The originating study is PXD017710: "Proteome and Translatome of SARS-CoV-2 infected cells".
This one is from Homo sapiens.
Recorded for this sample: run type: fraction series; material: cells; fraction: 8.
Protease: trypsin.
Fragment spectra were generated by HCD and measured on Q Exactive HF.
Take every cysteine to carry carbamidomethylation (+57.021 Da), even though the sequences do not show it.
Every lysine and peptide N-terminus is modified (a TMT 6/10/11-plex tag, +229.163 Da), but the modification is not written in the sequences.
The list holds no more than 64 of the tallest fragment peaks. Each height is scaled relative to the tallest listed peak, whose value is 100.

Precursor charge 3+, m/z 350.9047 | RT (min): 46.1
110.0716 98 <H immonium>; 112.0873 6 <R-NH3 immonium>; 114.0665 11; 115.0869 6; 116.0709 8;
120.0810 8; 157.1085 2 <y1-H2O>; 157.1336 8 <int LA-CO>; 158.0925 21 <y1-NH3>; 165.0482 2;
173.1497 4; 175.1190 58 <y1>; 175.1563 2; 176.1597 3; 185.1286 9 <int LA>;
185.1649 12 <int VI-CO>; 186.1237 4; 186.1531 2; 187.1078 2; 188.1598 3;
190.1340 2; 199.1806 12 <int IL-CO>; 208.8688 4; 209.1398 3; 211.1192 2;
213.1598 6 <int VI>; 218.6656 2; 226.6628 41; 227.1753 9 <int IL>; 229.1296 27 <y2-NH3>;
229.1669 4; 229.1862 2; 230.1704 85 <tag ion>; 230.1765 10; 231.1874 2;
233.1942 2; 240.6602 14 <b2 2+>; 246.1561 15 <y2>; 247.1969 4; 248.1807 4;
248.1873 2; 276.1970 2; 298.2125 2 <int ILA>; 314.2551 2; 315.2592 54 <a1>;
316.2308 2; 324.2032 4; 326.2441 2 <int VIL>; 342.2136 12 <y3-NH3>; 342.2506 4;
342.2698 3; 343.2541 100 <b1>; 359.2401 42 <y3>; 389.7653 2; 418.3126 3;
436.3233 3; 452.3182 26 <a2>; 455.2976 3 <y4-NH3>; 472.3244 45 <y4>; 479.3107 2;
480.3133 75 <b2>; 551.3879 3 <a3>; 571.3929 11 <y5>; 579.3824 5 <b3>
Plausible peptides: {"IHVILAR": "99%"}
Formula: C46[13C]4H88N13[15N]O10 | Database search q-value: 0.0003 | Protein's organism: Homo sapiens | Neutral mass: 1049.692 Da | Residues whose order the peaks leave open: none